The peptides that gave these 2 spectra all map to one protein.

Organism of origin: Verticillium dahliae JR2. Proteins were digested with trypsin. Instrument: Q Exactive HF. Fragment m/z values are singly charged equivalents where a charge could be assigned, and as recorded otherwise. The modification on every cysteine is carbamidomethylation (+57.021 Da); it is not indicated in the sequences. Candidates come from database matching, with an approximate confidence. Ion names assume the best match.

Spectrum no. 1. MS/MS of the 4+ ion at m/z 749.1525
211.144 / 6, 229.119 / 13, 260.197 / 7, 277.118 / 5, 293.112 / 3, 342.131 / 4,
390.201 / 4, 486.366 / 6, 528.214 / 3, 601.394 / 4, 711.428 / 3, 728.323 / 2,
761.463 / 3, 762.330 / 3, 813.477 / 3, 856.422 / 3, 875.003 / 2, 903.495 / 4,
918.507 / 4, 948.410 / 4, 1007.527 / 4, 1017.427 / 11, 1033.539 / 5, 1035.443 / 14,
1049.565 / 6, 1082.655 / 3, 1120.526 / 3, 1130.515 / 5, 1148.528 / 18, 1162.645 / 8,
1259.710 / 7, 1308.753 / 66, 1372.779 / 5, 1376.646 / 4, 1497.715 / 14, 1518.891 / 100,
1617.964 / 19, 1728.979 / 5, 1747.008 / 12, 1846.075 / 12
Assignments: 260.197: y2, 486.366: y4, 601.394: y5, 813.477: y7, 1082.655: y9, 1308.753: y11, 711.428: y12²⁺, 1518.891: y13, 1617.964: y14, 1747.008: y15, 1846.075: y16, 293.112: b2, 762.330: b6, 948.410: b7, 1035.443: b8, 1148.528: b9, 1376.646: b11, 1728.979: y15-H2O, 1017.427: b8-H2O, 1130.515: b9-H2O, 1120.526: a9, 211.144: int. PL, 229.119: int. VE, 342.131: int. PED, 528.214: int. PEDW, 728.323: int. PEDWSI
Suggested sequence: YEKPEDWSIVEVPLPELRPN(deam)DILIK [0.95]

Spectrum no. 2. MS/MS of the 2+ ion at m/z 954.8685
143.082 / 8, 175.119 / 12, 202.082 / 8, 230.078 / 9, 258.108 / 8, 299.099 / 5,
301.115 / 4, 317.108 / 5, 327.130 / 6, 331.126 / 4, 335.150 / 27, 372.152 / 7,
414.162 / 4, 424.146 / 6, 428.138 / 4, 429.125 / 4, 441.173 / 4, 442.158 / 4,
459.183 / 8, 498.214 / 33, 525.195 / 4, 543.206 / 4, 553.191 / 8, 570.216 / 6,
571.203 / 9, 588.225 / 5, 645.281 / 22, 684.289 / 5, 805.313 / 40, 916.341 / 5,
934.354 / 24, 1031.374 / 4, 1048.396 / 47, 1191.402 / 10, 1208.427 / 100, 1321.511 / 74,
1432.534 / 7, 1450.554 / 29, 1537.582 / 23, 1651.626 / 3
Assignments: 175.119: y1, 335.150: y2, 498.214: y3, 645.281: y4, 805.313: y5, 934.354: y6, 1048.396: y7, 1208.427: y8, 1321.511: y9, 1450.554: y10, 1537.582: y11, 1651.626: y12, 143.082: b2, 258.108: b3, 372.152: b4, 459.183: b5, 588.225: b6, 916.341: y6-H2O, 1031.374: y7-NH3, 1191.402: y8-NH3, 1432.534: y10-H2O, 441.173: b5-H2O, 442.158: b5-NH3, 570.216: b6-H2O, 571.203: b6-NH3, 684.289: b7-NH3, 202.082: int. NS, 230.078: int. DN, 299.099: int. DNS-H2O, 301.115: int. ADN, 317.108: int. DNS, 331.126: int. NSE
Suggested sequence: AADNSELCNECFYCR [0.99]

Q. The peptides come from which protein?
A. Enoyl reductase (ER) domain-containing protein (BJF96_g212, A0A2J8F1L9).

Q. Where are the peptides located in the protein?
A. YEKPEDWSIVEVPLPELRPNDILIK (13-37), AADNSELCNECFYCR (88-102).

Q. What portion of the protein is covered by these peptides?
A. 11% (40 of 352 residues).